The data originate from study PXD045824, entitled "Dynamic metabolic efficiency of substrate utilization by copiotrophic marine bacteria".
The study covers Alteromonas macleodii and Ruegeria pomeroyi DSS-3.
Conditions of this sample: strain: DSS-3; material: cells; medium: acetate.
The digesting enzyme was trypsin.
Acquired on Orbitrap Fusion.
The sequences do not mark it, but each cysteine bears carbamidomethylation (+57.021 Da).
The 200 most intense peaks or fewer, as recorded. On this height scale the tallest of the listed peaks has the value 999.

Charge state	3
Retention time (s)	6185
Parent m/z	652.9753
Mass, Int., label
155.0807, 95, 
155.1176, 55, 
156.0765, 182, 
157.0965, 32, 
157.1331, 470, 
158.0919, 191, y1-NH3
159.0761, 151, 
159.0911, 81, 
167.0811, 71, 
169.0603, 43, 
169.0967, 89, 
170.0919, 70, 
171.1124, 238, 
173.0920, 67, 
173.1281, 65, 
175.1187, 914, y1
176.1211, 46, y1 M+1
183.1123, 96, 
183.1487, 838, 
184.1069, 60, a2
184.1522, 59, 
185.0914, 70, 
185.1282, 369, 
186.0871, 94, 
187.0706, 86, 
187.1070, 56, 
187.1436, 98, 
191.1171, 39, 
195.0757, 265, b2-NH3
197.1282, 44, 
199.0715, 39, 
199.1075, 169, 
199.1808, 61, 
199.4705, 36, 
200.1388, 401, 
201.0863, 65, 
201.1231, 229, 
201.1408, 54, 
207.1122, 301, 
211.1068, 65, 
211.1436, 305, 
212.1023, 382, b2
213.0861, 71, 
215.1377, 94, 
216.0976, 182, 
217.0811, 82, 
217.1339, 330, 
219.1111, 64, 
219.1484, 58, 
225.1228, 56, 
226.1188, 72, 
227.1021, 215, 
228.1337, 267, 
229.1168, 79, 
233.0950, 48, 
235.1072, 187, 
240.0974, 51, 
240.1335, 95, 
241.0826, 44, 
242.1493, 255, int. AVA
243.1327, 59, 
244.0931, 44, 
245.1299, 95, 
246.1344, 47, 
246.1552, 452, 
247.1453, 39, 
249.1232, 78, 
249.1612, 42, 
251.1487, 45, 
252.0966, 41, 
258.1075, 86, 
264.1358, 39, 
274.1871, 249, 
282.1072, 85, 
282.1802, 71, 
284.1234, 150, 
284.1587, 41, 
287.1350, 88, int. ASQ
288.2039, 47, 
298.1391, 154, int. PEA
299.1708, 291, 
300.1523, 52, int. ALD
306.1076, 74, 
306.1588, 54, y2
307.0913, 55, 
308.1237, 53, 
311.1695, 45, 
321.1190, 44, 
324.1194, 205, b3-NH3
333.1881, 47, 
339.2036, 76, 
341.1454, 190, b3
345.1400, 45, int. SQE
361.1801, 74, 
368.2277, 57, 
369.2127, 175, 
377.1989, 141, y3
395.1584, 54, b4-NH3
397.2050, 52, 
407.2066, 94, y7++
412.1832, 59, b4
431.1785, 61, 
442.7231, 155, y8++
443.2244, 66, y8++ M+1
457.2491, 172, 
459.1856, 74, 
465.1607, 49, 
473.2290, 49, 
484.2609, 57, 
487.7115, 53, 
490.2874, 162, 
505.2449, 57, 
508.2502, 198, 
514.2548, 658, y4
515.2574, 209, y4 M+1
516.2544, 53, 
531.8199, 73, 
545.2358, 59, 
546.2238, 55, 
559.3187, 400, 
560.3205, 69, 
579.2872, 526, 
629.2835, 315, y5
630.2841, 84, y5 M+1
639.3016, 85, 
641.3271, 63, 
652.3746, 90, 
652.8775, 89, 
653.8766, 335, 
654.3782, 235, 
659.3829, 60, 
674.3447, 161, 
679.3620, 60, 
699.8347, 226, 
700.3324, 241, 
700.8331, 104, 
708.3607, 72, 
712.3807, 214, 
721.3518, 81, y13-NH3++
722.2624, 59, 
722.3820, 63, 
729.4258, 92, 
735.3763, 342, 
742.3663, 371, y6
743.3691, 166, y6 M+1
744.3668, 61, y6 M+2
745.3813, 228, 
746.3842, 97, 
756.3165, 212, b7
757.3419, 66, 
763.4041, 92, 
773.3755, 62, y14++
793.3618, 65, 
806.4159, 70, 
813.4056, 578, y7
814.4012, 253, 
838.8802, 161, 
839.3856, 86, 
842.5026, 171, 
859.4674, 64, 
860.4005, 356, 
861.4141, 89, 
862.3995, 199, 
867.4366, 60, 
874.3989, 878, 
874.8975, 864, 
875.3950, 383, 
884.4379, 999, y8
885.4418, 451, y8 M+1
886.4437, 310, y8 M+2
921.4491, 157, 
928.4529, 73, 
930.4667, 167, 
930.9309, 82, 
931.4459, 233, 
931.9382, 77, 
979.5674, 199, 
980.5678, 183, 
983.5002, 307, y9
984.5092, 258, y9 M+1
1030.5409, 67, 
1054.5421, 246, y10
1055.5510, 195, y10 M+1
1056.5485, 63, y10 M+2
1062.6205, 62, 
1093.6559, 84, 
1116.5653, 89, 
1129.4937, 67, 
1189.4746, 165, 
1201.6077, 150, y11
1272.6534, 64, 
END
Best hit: NPEASQEFAVAALDHAMR
Match confidence: 90%
PTMs: none
Formula: C83H129N25O28S
Theoretical neutral mass: 1955.9160 Da
Matched intensity: 31%
Cleavages seen: 14 of 17
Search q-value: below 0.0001
Observed mass: 1955.904 Da
Stretches of unproven order: N1-P2, S5-E7
Likely interfering peptide: LANMTDSELHLNIVEVR/3 at m/z 652.00, with b2 185.1282, y2 274.1871, b3 299.1708, y6 729.4258, y7 842.5026, y8 979.5674